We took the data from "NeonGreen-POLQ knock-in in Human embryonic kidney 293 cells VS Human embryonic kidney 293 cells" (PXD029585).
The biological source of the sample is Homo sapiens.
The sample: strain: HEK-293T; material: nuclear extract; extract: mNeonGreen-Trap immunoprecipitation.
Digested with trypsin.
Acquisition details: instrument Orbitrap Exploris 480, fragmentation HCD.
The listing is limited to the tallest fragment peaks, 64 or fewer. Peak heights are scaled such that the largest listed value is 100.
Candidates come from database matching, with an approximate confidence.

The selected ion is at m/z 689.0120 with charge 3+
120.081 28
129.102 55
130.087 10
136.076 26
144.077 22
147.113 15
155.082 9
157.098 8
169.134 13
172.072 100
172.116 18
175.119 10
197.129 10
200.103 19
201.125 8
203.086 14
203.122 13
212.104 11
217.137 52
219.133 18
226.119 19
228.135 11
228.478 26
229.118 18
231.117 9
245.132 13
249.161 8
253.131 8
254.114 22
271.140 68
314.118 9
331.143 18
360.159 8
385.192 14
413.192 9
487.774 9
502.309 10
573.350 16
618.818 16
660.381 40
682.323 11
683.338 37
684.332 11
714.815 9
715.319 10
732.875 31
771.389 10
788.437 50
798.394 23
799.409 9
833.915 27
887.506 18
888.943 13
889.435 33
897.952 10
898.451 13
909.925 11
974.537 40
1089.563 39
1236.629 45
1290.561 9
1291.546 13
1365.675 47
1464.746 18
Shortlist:
1. NGVQAMVEFDSVQSAQRAK	very high
Chemical formula: C86H141N27O30S
Explained intensity: 74%
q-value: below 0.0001
From protein: Heterogeneous nuclear ribonucleoprotein L (HNRNPL, P14866)
Protein positions: 230-248
Order taken from the database: N1-G2, Q16-A18
Marked peaks:
b2: 172.072
b3: 271.140
y1-H2O: 129.102
y7: 788.437
y12: 1365.675
y11: 1236.629
y6: 660.381
y9: 974.537
y10: 1089.563
y12(2+): 683.338
y16-NH3(2+): 889.435
y13(2+): 732.875
imm(F): 120.081
y15(2+): 833.915
y14(2+): 798.394
a2: 144.077
b3-NH3: 254.114
int QA: 200.103
int QAM: 331.143
y8: 887.506
int VE: 229.118
y13: 1464.746
y11(2+): 618.818
y5: 573.350
y1: 147.113
int AM: 203.086
y16(2+) 13C: 898.451
int MV-CO: 203.122
y16-H2O(2+): 888.943
int VQ: 228.135
y16(2+): 897.952
y1-NH3: 130.087
y4: 502.309
int MV: 231.117
y9(2+): 487.774
int MVE: 360.159
y2-NH3: 201.125
b3-H2O: 253.131
int GV: 157.098